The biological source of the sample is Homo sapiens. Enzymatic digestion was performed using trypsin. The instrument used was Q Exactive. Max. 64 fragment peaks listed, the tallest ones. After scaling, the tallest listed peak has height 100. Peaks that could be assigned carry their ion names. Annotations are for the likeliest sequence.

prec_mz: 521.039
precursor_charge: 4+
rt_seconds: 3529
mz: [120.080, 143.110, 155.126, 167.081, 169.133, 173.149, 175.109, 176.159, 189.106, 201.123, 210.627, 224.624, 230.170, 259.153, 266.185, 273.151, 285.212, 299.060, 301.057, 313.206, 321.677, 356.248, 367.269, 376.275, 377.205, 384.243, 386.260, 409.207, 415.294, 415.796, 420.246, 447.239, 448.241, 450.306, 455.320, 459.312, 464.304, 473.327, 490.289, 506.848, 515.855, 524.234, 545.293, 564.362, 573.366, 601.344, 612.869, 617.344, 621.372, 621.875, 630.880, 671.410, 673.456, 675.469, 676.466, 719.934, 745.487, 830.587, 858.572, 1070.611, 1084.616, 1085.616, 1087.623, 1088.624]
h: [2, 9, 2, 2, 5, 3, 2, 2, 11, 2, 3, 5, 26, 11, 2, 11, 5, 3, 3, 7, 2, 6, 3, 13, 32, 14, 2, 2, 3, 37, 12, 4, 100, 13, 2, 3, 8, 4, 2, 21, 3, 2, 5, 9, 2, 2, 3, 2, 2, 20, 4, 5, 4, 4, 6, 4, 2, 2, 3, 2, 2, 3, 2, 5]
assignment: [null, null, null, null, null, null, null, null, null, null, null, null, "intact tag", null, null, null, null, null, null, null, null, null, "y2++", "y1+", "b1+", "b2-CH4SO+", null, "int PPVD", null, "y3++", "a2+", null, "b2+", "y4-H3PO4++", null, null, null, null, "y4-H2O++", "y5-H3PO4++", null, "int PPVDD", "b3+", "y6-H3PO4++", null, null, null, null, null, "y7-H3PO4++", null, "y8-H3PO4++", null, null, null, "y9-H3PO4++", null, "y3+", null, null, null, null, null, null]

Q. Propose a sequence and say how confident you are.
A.
1) (tmt)-M(ox)APPVDDLS(ph)PK(tmt)K(tmt), probability 0.99

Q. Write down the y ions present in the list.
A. y1, y2 and y3.

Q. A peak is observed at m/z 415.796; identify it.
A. m/z 415.796 is y3++: the last 3 residues (PKK), charge 2+.

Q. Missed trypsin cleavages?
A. 1, C-terminal to K11.